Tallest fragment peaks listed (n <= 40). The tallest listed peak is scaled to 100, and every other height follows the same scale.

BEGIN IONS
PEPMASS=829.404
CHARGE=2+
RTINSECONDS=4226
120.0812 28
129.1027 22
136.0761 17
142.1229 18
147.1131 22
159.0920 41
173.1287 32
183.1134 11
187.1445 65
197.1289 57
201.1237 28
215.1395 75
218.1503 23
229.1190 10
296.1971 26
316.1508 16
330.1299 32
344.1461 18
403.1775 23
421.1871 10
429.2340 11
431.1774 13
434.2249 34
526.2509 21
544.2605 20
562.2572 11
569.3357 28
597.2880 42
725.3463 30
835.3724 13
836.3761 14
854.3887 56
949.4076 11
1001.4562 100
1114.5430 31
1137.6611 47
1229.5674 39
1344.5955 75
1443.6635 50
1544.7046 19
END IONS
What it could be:
1) ITVDDLFEQYSEAK, almost certain, 99%
Mods: none
Elemental formula: C74H112N16O27
Cleavages seen: 12 of 13
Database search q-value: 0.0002
Neutral mass: 1656.793 Da
Order taken from the database: S11-E12
Peak assignments:
120.0812,imm. F
129.1027,y1-H2O
136.0761,imm. Y
147.1131,y1
187.1445,a2
197.1289,b2-H2O
201.1237,y2-NH3
215.1395,b2
218.1503,y2
229.1190,int DL
296.1971,b3-H2O
316.1508,int TVD
330.1299,int VDD
344.1461,int DDL
429.2340,b4
431.1774,int TVDD
434.2249,y4
526.2509,b5-H2O
544.2605,b5
597.2880,y5
725.3463,y6
836.3761,y7-H2O
854.3887,y7
1001.4562,y8
1114.5430,y9
1229.5674,y10
1344.5955,y11
1443.6635,y12
1544.7046,y13

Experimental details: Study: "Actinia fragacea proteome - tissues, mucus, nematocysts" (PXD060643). Sample species: Actinia fragacea. Conditions of this sample: extract: SDT buffer protein extract, trypsin digest. Protein digestion was performed with trypsin. Tandem mass spectra were obtained on Q Exactive HF by means of HCD fragmentation.